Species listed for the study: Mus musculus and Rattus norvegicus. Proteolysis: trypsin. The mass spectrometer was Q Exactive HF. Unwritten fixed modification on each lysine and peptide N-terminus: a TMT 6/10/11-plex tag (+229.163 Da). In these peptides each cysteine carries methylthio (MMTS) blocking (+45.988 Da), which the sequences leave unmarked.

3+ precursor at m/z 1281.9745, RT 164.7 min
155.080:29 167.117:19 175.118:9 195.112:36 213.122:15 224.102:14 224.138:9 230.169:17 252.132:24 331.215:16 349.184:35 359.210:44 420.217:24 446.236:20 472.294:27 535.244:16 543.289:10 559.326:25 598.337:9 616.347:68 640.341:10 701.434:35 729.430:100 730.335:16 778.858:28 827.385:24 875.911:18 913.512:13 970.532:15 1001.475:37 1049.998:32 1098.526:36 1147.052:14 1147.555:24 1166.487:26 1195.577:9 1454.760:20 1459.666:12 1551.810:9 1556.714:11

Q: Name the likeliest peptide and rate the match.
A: ELSGLPSGPSVGSGPPPPPPGPPPPPVPTSSGSDDSASR, probability 99%

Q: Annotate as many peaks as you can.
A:
155.080: internal GP
167.117: internal PP-CO
175.118: y1
195.112: internal PP
230.169: cleaved tag
252.132: internal GPP
331.215: a1
349.184: internal GPPP
359.210: b1
420.217: y4
446.236: internal PPPPG
472.294: b2
535.244: y5
543.289: internal PPPPPG
559.326: b3
598.337: b4-H2O
616.347: b4
701.434: a5
729.430: b5
730.335: y15^2
778.858: y16^2
827.385: y17^2
875.911: y18^2
913.512: b7
970.532: b8
1001.475: y21^2
1049.998: y22^2
1098.526: y23^2
1147.052: y24^2
1147.555: y24^2 13C
1166.487: y12
1195.577: y25^2
1454.760: b14
1459.666: y15
1551.810: b15
1556.714: y16

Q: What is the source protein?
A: Adenylyl cyclase-associated protein 1 (Cap1, Q08163, Rattus norvegicus), residues 215 to 253.